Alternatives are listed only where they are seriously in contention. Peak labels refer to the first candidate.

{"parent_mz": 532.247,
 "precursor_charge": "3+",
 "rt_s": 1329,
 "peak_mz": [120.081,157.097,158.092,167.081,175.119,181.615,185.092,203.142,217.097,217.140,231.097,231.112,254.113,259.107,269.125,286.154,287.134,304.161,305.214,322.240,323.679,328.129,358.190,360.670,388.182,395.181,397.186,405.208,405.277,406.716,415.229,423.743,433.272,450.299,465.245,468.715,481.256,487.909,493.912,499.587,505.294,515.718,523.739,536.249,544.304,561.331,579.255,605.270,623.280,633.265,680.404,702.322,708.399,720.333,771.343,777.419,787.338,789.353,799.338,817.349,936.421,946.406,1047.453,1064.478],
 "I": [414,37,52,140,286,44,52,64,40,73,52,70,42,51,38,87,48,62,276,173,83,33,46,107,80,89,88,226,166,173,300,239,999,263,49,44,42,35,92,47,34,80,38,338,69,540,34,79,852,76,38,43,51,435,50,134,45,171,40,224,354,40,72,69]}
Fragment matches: {"y1 +R": 175.119, "y2 +E": 304.161, "y3 +T": 405.208, "y4 +M": 536.249, "y5 +S": 623.280, "y6 +P": 720.333, "y6++": 360.670, "b1 +[TMTpro]-Q": 433.272, "b2 +Q": 561.331, "b3 +F": 708.399, "y1-NH3": 158.092, "y2-NH3": 287.134, "y3-NH3": 388.182, "y5-H2O": 605.270, "y6-H2O": 702.322, "y7-H3PO4": 789.353, "y7-H3PO4++": 395.181, "y8-H3PO4": 936.421, "y8-H3PO4++": 468.715, "y9-H3PO4": 1064.478, "b2-NH3": 544.304, "b4-H3PO4": 777.419, "a1": 405.277, "a3": 680.404, "prec-H3PO4+++": 499.587, "internal-PS-CO": 157.097, "internal-PS-H2O": 167.081, "internal-PS": 185.092, "internal-TE": 231.097, "imm(F)": 120.081, "cleaved tag": 305.214}
Peptide call: [TMTpro]-QQFS[Phospho]PSMTER (confidence 99%)
PTMs: a TMTpro tag on the N-terminus and phosphorylation on S4
Chemical formula: C58[13C]7H105N16[15N]2O24PS
Theoretical neutral mass: 1593.7183 Da
Protein: E3 ubiquitin-protein ligase DTX3L (DTX3L, Q8TDB6)
Residues: 199-208
Observed mass: 1593.719 Da

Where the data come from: Sample organism: Homo sapiens. Recorded for this sample: strain: RPE1; material: cells; tmt mix: wild type and Cdh1 mutant, barasertib and untreated. The sample was digested using trypsin. Mass spectrometer Orbitrap Eclipse, fragmentation HCD.